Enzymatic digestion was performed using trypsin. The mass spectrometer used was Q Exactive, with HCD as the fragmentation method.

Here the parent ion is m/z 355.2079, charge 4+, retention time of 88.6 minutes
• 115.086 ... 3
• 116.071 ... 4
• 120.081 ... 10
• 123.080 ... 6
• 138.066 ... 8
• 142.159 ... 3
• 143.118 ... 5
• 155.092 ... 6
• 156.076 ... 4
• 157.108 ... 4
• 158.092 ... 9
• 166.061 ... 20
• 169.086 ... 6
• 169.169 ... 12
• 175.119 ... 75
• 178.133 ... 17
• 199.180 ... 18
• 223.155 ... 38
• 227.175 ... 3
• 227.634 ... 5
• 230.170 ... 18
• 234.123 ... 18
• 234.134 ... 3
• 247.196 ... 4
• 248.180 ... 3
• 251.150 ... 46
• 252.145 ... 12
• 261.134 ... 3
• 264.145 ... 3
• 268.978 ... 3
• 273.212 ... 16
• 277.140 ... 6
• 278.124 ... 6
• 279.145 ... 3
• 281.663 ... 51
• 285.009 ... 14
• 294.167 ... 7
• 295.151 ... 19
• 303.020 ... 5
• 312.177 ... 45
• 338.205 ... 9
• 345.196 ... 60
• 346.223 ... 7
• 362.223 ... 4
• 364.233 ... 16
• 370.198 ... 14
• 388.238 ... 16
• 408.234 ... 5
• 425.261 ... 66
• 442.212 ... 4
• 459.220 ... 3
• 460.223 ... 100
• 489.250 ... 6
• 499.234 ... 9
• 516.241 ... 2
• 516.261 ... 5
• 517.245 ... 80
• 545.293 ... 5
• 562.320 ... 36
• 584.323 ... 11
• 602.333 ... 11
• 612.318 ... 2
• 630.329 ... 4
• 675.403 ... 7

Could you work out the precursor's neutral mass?
Taking the proton mass 1.00728 off the m/z and then multiplying by 4 gives 1416.802 Da.

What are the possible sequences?
[TMT6plex]-DN[Deamidated]GLLLHIHR
Confidence: near certain

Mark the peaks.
{"175.12": "y1", "312.18": "y2", "425.26": "y3", "562.32": "y4", "281.66": "y4^2", "675.40": "y5", "338.21": "y5^2", "345.20": "b1", "460.22": "b2", "517.25": "b3", "630.33": "b4", "157.11": "y1-H2O", "158.09": "y1-NH3", "294.17": "y2-H2O", "295.15": "y2-NH3", "408.23": "y3-NH3", "545.29": "y4-NH3", "442.21": "b2-H2O", "499.23": "b3-H2O", "612.32": "b4-H2O", "489.25": "a3", "602.33": "a4", "199.18": "internal-LL-CO", "223.16": "internal-LH-CO", "227.18": "internal-LL", "251.15": "internal-LH", "364.23": "internal-LLH", "230.17": "whole tag"}

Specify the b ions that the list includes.
b1, b2, b3 and b4.